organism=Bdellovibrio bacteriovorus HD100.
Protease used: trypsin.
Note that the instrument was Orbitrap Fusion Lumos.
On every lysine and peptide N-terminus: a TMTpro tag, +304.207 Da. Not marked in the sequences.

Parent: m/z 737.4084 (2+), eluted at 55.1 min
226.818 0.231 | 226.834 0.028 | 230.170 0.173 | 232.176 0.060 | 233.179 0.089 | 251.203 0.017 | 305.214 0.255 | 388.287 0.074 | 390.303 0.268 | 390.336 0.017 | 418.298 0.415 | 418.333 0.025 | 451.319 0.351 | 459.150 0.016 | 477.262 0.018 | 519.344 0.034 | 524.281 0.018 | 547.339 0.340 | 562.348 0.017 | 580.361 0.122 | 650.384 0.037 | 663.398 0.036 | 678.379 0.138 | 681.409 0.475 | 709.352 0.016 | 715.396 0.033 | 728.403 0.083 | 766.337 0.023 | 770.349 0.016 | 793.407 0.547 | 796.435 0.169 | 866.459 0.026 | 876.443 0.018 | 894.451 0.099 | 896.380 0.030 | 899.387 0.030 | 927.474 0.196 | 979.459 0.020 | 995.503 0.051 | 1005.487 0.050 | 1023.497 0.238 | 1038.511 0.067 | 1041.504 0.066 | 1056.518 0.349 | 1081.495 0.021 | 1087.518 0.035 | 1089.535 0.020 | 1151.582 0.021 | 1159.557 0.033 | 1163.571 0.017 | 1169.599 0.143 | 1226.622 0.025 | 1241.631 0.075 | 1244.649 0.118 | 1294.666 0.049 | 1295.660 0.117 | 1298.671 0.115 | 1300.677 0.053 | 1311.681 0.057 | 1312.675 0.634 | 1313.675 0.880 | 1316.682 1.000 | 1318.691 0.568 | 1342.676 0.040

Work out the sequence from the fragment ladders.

Precursor neutral mass is 1472.802 Da (m/z 737.4084, charge state 2+).

y ions: C-terminus first, starting mass water plus a proton (19.018):
y1 451.319: +432.301 = K(+304.21)
y2 580.361: +129.042 = E
y3 681.409: +101.048 = T
y4 796.435: +115.026 = D
y5 927.474: +131.039 = M
y6 1056.518: +129.044 = E
Difference between MH+ and the last y ion: 417.29 = L/I with the terminal +304.21

With a proton (1.007) as the starting point, the b ladder from the N-terminus reads:
b1 418.298: +417.291 = L/I with the terminal +304.21
b2 547.339: +129.041 = E
b3 678.379: +131.040 = M
b4 793.407: +115.028 = D
b5 894.451: +101.044 = T
b6 1023.497: +129.046 = E
The last b ion falls 432.30 short of MH+ minus water, which corresponds to K(+304.21)

Calculated mass 1472.804 Da; matched peptide IEMDTEK. Note that the steps do not separate L from I.

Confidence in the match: 0.99
What each peak is:
- y1, 451.319
- y2, 580.361
- y3, 681.409
- y4, 796.435
- y5, 927.474
- y6, 1056.518
- b1, 418.298
- b2, 547.339
- b3, 678.379
- b4, 793.407
- b5, 894.451
- b6, 1023.497
- y2-H2O, 562.348
- y3-H2O, 663.398
- y6-H2O, 1038.511
- b5-H2O, 876.443
- b6-H2O, 1005.487
- a1, 390.303
- a2, 519.344
- a3, 650.384
- a5, 866.459
- a6, 995.503
- prec-H2O^2, 728.403
- intact tag, 305.214